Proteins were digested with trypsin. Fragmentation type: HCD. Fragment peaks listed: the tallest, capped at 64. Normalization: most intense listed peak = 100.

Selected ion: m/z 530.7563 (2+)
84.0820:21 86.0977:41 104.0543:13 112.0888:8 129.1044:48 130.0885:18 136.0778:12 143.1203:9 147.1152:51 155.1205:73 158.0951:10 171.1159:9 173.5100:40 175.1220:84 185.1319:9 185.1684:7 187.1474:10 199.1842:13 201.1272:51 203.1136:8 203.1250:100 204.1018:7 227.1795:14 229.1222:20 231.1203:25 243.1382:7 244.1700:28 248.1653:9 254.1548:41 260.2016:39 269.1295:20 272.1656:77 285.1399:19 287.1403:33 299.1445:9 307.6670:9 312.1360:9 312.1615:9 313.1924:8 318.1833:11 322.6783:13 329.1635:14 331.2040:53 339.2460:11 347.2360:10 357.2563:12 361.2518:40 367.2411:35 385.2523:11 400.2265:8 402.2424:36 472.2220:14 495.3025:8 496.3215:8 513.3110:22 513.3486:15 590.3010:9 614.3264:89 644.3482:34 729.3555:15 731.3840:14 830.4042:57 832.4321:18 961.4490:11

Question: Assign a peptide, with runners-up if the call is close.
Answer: VMTDPDAPSK
Chance of being right: 0.99
Close rivals: none

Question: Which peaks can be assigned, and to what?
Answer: a2 at 203.1250 | y6 at 614.3264 | y8 at 830.4042 | y3 at 331.2040 | y1 at 147.1152 | y1-H2O at 129.1044 | y4 at 402.2424 | b2 at 231.1203 | immonium K-NH3 at 84.0820 | y1-NH3 at 130.0885 | y7 at 729.3555 | y9-H2O(2+) at 472.2220 | immonium M at 104.0543 | y9 at 961.4490 | y6(2+) at 307.6670 | y3-H2O at 313.1924

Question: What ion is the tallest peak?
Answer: m/z 203.1250: a2, the first 2 residues (VM), charge 1+, minus CO.

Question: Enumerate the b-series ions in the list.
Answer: b2.

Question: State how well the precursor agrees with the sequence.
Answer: We calculate m/z 530.7526, so the error is +7.0 ppm.